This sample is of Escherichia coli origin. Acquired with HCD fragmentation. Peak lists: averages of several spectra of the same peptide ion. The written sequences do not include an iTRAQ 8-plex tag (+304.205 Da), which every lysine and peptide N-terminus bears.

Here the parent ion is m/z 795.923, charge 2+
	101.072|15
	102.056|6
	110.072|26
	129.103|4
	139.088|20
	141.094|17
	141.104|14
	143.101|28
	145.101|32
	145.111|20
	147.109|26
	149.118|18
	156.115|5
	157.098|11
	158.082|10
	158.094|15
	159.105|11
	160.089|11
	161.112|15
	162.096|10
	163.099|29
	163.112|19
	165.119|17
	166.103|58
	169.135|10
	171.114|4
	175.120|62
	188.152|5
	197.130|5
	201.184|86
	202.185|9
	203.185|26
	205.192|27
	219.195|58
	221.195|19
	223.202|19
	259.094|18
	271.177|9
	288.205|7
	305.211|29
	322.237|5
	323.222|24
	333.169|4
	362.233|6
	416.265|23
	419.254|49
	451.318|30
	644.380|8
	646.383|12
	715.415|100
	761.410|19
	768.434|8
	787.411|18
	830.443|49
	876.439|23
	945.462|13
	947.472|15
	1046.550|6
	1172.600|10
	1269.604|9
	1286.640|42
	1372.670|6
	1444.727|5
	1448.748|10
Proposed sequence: NNLDN[+0.9840]AVEQLR (confidence 99%)
Modified residues: deamidation on N5
Chemical formula: C59[13C]7H111N20[15N]O24
Monoisotopic mass: 1589.8316 Da
Backbone bonds with an ion: 9 of 10
Taxon: Escherichia coli
Residues whose order the peaks leave open: N2-L3
What each peak is: 101.072 = Imm-Q, 102.056 = Imm-E, 158.094 = y1-NH3, 175.120 = y1, 271.177 = y2-NH3, 288.205 = y2, 305.211 = intact tag, 416.265 = y3, 419.254 = b1, 644.380 = y5, 646.383 = b3, 715.415 = y6, 761.410 = b4, 787.411 = prec-NH3²⁺, 830.443 = y7, 876.439 = b5, 945.462 = y8, 947.472 = b6, 1046.550 = b7, 1172.600 = y10, 1286.640 = b9-NH3